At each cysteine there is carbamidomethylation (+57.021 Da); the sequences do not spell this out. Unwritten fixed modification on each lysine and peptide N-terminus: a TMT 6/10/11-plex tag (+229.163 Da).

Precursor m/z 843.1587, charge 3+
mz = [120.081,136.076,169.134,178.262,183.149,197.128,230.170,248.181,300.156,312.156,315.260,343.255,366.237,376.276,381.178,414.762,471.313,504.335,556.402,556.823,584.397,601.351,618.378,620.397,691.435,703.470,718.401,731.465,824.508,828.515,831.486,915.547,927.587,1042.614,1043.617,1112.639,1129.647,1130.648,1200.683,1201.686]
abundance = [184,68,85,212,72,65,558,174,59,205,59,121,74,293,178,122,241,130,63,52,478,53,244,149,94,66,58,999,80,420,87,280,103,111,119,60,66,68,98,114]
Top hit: IQIFPVDSAIDAISPLNQK
Probability correct: 99%
Molecular formula: C110[13C]8H193N25[15N]2O33
Theoretical neutral mass: 2526.4463 Da
Matched intensity: 81%
Bonds covered: 15 of 18
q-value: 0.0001
Observed mass: 2526.454 Da
Peak assignments: 120.08: imm(F) | 169.13: int(PV-28) | 197.13: int(PV) | 230.17: tag ion | 300.16: int(AID) | 312.16: int(PVD) | 315.26: a1 | 343.26: b1 | 366.24: y4^2 | 376.28: y1 | 414.76: y5^2 | 471.31: b2 | 504.34: y2 | 556.40: a3 | 584.40: b3 | 601.35: y3-17 | 618.38: y3 | 703.47: a4 | 731.47: b4 | 828.52: b5 | 915.55: y6 | 927.59: b6 | 1042.61: b7 | 1043.62: b7 isotope | 1129.65: b8 | 1130.65: b8 isotope | 1200.68: b9 | 1201.69: b9 isotope

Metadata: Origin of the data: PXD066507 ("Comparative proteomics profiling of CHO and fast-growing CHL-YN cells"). Source species: Cricetulus griseus. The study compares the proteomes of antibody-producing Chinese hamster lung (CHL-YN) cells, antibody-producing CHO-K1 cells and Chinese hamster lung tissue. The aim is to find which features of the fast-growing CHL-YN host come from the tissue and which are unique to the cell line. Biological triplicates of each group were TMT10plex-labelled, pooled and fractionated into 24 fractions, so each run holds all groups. RIPA lysis, DTT/iodoacetamide, SP3 cleanup, on-bead trypsin digestion, TMT10plex labelling, pooling, basic reversed-phase fractionation into 24 fractions; nanoLC C18 90 min gradient, Orbitrap Fusion Lumos, data-dependent top-15 HCD MS2. Conditions of this sample: tmt channels: CHO-K1-IgG cells, CHL-YN-IgG cells, lung tissue (triplicates); fraction: 24. Digestion protease: trypsin. Precursors were fragmented using HCD; instrument: Orbitrap Fusion Lumos.